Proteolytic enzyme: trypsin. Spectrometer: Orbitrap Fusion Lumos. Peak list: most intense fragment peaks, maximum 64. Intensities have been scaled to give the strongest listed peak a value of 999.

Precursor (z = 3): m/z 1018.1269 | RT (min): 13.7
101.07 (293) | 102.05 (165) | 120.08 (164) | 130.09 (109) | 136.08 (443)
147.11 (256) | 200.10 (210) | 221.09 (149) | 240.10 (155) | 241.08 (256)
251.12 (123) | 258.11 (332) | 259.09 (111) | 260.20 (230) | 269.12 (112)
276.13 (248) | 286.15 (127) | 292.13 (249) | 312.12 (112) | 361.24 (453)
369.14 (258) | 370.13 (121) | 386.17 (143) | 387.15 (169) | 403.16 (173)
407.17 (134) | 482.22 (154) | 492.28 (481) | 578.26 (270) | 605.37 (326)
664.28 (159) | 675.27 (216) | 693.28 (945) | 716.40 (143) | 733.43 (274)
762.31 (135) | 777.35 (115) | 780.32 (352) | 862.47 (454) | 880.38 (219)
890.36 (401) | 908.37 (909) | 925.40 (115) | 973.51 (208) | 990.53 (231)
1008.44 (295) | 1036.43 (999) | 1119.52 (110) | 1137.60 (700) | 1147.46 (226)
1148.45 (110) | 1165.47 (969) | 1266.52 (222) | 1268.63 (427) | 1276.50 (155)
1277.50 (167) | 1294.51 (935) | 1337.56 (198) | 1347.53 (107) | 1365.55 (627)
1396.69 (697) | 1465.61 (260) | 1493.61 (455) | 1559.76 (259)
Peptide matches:
1. ERYEDSQQEEAQYGAMFQEQLMTLK - 99%
Mods: none
Formula: C130H198N34O47S2
Share of listed intensity explained: 91%
Bond coverage: 21 of 24
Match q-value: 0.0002
Neutral mass: 3051.359 Da
Fragment annotation: 101.07 is imm(Q); 102.05 is a1; 120.08 is imm(F); 130.09 is y1-NH3; 136.08 is imm(Y); 147.11 is y1; 200.10 is int. AQ; 221.09 is int. YG; 240.10 is int. QE-H2O; 258.11 is int. QE; 260.20 is y2; 269.12 is b2-NH3; 276.13 is int. FQ; 286.15 is b2; 292.13 is int. QY; 361.24 is y3; 369.14 is int. QEE-H2O; 386.17 is int. QQE; 387.15 is int. QEE; 407.17 is int. MFQ; 492.28 is y4; 578.26 is b4; 605.37 is y5; 675.27 is b5-H2O; 693.28 is b5; 716.40 is y6-NH3; 733.43 is y6; 762.31 is b6-H2O; 780.32 is b6; 862.47 is y7; 880.38 is a7; 890.36 is b7-H2O; 908.37 is b7; 973.51 is y8-NH3; 990.53 is y8; 1008.44 is a8; 1036.43 is b8; 1137.60 is y9; 1147.46 is b9-H2O; 1148.45 is b9-NH3; 1165.47 is b9; 1266.52 is a10; 1268.63 is y10; 1276.50 is b10-H2O; 1277.50 is b10-NH3; 1294.51 is b10; 1337.56 is b22-H2O 2+; 1365.55 is b11; 1396.69 is y12; 1465.61 is a12; 1493.61 is b12; 1559.76 is y13